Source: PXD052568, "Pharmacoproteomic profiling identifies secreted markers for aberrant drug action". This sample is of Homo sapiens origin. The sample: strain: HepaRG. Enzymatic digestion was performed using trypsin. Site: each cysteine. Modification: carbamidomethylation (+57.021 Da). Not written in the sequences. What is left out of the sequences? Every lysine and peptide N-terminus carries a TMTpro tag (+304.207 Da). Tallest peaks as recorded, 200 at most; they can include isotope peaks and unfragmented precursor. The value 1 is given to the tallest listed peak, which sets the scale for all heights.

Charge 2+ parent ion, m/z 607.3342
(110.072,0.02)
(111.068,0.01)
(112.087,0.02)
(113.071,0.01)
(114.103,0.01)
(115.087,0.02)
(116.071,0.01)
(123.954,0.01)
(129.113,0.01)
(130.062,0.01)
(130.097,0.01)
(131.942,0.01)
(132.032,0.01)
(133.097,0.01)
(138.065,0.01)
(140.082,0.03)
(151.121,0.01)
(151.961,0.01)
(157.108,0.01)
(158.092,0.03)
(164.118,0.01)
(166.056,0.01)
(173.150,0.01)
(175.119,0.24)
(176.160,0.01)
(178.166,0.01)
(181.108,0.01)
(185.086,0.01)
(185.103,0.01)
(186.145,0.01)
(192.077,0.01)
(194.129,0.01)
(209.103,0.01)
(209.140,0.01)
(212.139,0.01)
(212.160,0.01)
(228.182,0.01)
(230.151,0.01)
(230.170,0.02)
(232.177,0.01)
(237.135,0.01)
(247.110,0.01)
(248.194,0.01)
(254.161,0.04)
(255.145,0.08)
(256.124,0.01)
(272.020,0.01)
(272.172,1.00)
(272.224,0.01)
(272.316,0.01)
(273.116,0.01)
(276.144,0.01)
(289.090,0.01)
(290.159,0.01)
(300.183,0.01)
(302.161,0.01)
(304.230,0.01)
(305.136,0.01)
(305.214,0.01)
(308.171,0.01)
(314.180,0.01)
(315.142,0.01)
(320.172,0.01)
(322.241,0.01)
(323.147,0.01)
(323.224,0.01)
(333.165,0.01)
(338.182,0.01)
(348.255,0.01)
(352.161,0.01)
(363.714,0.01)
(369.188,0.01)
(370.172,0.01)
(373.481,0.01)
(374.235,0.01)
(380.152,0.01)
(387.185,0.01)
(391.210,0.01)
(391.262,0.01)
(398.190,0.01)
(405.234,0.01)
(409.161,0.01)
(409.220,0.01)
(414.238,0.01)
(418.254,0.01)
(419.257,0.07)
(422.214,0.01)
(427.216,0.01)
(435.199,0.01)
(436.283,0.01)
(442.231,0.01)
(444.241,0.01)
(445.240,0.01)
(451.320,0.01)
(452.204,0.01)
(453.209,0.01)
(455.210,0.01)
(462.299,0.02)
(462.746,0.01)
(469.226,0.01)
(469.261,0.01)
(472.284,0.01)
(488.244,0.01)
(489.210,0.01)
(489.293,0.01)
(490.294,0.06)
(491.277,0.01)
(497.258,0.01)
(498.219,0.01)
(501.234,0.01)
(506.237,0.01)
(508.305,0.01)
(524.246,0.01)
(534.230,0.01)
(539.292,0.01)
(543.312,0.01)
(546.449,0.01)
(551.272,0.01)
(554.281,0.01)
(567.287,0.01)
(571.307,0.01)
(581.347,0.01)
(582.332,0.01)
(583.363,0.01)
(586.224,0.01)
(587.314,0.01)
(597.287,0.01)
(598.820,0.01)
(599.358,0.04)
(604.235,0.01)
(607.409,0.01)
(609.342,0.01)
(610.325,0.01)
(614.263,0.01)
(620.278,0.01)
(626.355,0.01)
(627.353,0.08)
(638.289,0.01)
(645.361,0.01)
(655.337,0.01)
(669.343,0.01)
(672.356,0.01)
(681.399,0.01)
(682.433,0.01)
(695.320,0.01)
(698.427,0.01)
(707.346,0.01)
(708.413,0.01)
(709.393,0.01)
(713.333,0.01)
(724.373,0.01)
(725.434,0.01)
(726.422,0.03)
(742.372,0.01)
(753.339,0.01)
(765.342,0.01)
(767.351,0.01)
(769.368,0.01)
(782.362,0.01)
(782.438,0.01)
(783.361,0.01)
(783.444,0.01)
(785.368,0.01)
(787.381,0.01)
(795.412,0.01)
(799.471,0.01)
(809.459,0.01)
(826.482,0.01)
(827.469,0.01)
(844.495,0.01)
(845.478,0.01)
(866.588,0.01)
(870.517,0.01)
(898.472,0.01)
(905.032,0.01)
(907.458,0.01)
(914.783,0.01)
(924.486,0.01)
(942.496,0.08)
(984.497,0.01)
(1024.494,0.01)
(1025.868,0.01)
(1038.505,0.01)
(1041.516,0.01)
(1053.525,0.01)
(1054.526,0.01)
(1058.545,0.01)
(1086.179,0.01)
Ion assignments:
y1 175.119
y2 272.172
y4 488.244
y5 587.314
y6 724.373
y7 795.412
b1 419.257
b2 490.294
b3 627.353
b4 726.422
b4++ 363.714
b5 827.469
b5++ 414.238
b6 942.496
y1-H2O 157.108
y1-NH3 158.092
y2-H2O 254.161
y2-NH3 255.145
y3-H2O 369.188
y3-NH3 370.172
y6-NH3 707.346
b2-H2O 472.284
b3-H2O 609.342
b3-NH3 610.325
b4-H2O 708.413
b4-NH3 709.393
b5-H2O 809.459
b5-H2O++ 405.234
b6-H2O 924.486
b6-H2O++ 462.746
a1 391.262
a2 462.299
a3 599.358
a4 698.427
a5 799.471
precursor-NH3++ 598.820
AH-CO internal 181.108
AH internal 209.103
HV-CO internal 209.140
HV internal 237.135
AHV internal 308.171
HVT-H2O internal 320.172
HVT internal 338.182
AHVT internal 409.220
HVTD internal 453.209
immonium H 110.072
immonium R-NH3 112.087
immonium R 129.113
tag ion 305.214
Peptide call: NAHVTDPR [almost certain]
PTMs: only the fixed ones | Formula: C45[13C]7H85N15[15N]2O16 | Calculated monoisotopic mass: 1212.6536 Da | Error: +0.2 ppm | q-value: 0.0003 | Species: Homo sapiens | Order not shown by the fragments: none